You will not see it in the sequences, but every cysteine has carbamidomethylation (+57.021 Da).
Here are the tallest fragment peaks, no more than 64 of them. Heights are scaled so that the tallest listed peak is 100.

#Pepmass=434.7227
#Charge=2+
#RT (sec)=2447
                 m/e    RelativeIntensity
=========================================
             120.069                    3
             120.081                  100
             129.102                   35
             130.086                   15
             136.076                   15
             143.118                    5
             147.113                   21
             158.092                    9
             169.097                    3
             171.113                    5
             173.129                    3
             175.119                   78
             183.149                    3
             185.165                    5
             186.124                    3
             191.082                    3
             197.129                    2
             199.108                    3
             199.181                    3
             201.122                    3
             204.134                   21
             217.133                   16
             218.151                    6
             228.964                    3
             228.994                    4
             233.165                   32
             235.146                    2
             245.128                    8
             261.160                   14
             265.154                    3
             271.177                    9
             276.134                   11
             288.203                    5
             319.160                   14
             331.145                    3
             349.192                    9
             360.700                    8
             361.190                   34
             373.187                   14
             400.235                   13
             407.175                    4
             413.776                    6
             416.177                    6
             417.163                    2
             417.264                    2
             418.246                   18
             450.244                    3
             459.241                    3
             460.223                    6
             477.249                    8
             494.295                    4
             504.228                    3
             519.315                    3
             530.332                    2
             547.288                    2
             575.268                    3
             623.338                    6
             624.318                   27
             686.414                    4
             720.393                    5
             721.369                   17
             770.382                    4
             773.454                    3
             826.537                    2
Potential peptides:
- FPFQMAK: very high
PTMs: none | Formula: C42H61N9O9S | Explained intensity: 49% | Cleavages seen: 6 of 6 | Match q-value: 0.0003 | Precursor neutral mass: 867.431 Da
Fragment matches: Imm-F 120.081, y1-H2O 129.102, y6++ 361.190, y5 624.318, y1 147.113, y6 721.369, a2 217.133, y1-NH3 130.086, PFQ internal 373.187, y3 349.192, y4 477.249, b2 245.128, y2 218.151, y4-NH3 460.223, FQM internal 407.175, y4-H2O 459.241, PFQMA internal 575.268, y2-NH3 201.122, PFQM internal 504.228, QMA internal 331.145

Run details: Experimental condition: organism: Metallosphaera javensis; material: whole cells; treatment: none (host monoculture). Protease used: trypsin. Data were collected with HCD fragmentation on Orbitrap Exploris 480.